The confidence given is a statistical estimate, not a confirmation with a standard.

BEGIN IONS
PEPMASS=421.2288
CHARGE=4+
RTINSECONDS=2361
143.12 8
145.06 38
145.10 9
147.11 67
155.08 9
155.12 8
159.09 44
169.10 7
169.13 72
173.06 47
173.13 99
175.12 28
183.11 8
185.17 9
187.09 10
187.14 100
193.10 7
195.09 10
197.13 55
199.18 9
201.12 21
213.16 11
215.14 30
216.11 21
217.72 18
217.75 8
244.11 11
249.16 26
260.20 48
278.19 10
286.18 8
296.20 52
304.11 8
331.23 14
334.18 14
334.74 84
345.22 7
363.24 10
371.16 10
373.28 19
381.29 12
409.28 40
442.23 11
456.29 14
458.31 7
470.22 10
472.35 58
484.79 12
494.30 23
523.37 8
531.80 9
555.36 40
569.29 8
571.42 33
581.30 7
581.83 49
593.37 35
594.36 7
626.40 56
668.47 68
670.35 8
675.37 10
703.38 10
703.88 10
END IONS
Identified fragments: [(175.12, "y(1)"), (456.29, "y(4)"), (363.24, "y(6)^2"), (484.79, "y(8)^2"), (581.83, "y(10)^2"), (703.38, "y(12)^2"), (334.18, "b(3)"), (249.16, "a(2)"), (159.09, "immonium W"), (703.88, "y(12)^2 isotope")]
Candidate peptides:
* IYGWGHNELRPIAR	high, 90%
Error: +0.7 ppm
Cleavages seen: 7 of 13
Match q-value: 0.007
Protein: alpha-1,2-Mannosidase (MAN1A2, E1BI49)
Location: 197-210
Likely interfering peptide: GDPVVILK [z=2] - y(1) 147.11, b(2) 173.06, y(2) 260.20, y(3) 373.28, y(4) 472.35, y(5) 571.42, y(6) 668.47

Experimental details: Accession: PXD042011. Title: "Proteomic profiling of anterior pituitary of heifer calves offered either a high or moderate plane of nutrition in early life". This sample is of Bos taurus origin. Digest: trypsin. These are HCD spectra acquired on Q Exactive HF.